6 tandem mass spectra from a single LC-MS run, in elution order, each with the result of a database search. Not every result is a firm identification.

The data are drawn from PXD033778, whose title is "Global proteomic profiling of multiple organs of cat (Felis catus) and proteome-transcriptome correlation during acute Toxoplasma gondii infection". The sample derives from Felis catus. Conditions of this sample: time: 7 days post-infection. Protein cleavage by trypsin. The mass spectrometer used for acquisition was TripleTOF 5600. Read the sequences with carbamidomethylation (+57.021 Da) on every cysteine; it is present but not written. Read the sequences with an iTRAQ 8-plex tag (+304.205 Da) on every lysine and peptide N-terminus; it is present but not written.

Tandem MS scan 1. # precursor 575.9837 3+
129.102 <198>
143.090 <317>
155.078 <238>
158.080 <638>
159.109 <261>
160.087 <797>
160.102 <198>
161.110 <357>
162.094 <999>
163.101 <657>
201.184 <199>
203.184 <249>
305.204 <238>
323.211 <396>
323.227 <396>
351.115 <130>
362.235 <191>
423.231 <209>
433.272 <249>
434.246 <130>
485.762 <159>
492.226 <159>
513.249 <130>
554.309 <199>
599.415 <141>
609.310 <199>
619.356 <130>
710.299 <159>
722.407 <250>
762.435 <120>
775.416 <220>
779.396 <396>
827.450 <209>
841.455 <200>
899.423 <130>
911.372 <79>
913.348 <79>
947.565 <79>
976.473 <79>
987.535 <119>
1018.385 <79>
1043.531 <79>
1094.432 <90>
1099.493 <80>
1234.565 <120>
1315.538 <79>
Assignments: no assignments
Ranking: unassigned

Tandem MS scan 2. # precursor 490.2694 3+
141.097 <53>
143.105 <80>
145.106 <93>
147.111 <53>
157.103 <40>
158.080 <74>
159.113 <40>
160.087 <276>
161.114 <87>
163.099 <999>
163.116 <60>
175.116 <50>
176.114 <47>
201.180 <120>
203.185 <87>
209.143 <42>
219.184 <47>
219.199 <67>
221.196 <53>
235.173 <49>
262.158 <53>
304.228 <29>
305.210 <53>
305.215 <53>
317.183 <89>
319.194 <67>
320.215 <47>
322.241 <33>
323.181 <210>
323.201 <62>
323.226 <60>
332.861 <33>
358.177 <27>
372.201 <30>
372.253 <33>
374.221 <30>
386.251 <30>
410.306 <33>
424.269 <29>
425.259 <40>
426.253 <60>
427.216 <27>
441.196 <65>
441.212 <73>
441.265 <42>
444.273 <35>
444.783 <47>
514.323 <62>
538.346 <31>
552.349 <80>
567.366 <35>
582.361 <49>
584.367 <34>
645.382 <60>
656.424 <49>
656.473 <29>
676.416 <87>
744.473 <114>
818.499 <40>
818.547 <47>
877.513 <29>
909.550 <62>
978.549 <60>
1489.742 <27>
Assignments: no assignments
Ranking: no confident match

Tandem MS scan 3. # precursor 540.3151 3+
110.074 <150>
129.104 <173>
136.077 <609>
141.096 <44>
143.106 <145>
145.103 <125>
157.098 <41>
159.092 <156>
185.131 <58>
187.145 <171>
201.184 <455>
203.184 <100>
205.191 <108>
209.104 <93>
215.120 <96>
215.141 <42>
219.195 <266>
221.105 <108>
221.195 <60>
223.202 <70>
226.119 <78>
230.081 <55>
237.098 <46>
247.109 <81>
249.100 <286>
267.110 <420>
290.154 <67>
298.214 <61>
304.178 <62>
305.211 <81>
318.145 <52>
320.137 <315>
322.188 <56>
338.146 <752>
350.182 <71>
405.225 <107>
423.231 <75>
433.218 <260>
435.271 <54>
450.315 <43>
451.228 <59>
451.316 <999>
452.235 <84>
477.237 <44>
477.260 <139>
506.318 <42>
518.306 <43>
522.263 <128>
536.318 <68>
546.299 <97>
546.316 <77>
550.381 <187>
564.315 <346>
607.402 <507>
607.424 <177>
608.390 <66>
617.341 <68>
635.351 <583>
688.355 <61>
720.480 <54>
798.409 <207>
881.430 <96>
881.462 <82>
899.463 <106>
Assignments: no assignments
Ranking: no peptide assigned

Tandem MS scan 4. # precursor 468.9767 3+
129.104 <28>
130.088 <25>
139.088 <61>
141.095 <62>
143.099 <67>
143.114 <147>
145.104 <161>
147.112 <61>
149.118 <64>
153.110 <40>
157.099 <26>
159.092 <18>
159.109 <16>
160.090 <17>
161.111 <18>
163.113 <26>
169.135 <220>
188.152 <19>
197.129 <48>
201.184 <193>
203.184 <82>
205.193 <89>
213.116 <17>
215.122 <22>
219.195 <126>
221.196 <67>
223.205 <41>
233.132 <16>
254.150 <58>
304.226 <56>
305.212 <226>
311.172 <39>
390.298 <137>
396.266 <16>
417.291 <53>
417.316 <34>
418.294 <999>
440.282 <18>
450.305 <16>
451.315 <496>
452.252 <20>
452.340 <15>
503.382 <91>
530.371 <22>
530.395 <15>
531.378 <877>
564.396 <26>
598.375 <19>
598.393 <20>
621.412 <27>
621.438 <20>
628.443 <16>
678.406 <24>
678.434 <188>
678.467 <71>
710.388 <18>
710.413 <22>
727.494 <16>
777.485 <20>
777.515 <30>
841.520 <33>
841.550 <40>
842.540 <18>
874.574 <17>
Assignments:
m/z 197.129: int PV
m/z 254.150: int PVG
m/z 305.212: intact tag
m/z 390.298: a(1)
m/z 418.294: b(1)
m/z 451.315: y(1)
m/z 503.382: a(2)
m/z 531.378: b(2)
m/z 564.396: y(2)
m/z 621.412: y(3)
m/z 628.443: b(3)
m/z 678.434: y(4)
m/z 727.494: b(4)
m/z 777.515: y(5)
m/z 841.550: b(6)
m/z 874.574: y(6)
Ranking:
* ILPVGGIK, moderate, 70%

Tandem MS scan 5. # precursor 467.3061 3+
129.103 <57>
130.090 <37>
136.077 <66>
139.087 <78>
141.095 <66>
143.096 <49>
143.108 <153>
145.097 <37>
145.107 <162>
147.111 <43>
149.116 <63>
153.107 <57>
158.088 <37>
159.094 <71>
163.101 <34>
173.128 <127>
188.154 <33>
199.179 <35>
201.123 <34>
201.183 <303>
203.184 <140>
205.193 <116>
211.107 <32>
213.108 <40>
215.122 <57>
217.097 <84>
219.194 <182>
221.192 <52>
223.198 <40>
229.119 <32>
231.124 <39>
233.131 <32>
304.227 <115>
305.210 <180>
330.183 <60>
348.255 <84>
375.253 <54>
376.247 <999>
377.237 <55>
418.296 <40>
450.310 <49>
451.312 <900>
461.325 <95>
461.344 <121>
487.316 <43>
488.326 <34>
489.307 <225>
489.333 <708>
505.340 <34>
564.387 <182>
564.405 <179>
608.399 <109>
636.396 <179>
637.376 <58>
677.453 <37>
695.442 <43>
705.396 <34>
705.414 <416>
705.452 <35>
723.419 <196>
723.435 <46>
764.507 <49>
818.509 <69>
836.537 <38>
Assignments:
m/z 173.128: int SL-CO
m/z 201.123: int SL
m/z 305.210: intact tag
m/z 348.255: a(1)
m/z 376.247: b(1)
m/z 451.312: y(1)
m/z 461.344: a(2)
m/z 489.333: b(2)
m/z 564.405: y(2)
m/z 608.399: a(3)
m/z 636.396: b(3)
m/z 705.414: b(4)-H2O
m/z 723.435: b(4)
m/z 764.507: y(4)
m/z 818.509: b(5)-H2O
Ranking:
* ALFSLIK, strong, 85%
Monoisotopic mass: 1398.9060 Da

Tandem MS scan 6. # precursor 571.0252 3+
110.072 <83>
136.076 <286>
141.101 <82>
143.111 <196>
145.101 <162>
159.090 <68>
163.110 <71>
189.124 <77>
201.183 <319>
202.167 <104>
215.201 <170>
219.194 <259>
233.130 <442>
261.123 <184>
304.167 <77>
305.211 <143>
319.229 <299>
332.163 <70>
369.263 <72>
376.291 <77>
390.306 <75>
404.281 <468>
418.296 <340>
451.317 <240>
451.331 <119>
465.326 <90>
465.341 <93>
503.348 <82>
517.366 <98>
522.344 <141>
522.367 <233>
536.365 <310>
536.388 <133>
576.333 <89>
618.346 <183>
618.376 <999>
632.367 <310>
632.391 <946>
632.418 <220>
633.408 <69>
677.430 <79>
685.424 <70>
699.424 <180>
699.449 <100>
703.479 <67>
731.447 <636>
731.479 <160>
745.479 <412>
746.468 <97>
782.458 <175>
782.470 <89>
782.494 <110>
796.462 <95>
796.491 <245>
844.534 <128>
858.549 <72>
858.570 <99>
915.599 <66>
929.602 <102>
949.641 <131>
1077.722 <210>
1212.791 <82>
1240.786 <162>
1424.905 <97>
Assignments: no assignments
Ranking: unidentified